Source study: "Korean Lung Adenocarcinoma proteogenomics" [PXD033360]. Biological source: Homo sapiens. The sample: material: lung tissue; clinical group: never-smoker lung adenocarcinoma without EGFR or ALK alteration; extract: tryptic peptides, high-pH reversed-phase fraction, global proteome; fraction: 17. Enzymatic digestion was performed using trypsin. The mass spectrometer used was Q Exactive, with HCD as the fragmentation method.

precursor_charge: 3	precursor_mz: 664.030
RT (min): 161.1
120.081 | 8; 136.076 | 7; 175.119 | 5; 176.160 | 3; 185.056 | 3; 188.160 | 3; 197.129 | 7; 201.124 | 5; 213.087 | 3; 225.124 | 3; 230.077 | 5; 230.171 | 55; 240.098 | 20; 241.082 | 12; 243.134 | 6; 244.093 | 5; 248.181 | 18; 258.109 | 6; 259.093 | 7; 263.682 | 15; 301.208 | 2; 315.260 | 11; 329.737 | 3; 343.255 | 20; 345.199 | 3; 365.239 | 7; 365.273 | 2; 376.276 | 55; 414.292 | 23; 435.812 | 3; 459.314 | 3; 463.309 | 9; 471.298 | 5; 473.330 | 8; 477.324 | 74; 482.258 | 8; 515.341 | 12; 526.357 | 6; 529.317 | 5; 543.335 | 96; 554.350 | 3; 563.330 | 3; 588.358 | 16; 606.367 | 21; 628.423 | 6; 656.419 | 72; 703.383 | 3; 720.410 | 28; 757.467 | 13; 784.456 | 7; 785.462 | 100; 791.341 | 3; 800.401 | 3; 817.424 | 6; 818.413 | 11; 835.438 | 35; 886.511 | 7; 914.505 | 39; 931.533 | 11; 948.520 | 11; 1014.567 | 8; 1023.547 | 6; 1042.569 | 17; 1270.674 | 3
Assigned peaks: 230.08 [internal DN]; 230.17 [whole tag]; 240.10 [internal EQ-H2O]; 241.08 [internal EE-H2O]; 243.13 [internal Q[Deamidated]L]; 244.09 [internal NE]; 258.11 [internal EQ]; 259.09 [internal EE]; 315.26 [a1]; 343.26 [b1]; 376.28 [y1]; 414.29 [b2]; 459.31 [y2-H2O]; 477.32 [y2]; 515.34 [a3]; 543.34 [b3]; 588.36 [y3-H2O]; 606.37 [y3]; 628.42 [a4]; 656.42 [b4]; 703.38 [y4-NH3]; 720.41 [y4]; 757.47 [a5]; 785.46 [b5]; 817.42 [y5-H2O]; 818.41 [y5-NH3]; 835.44 [y5]; 886.51 [a6]; 914.51 [b6]; 948.52 [y6]; 1014.57 [a7]; 1042.57 [b7]; 1270.67 [b9]
Call: [TMT6plex]-IAQ[Deamidated]LEEQLDNETK[TMT6plex]
Estimated probability: 0.99
Other candidates: n/a
Modifications: a TMT 6/10/11-plex tag on the N-terminus, deamidation on Q3 and a TMT 6/10/11-plex tag on K13
Chemical formula: C80[13C]8H146N18[15N]2O31
Monoisotopic mass: 1989.0672 Da
Bond coverage: 12 of 12
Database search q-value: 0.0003
Source protein: Myosin-9 (MYH9, P35579)
Protein positions: 1816-1828
Precursor neutral mass: 1989.068 Da
Residues whose order the peaks leave open: none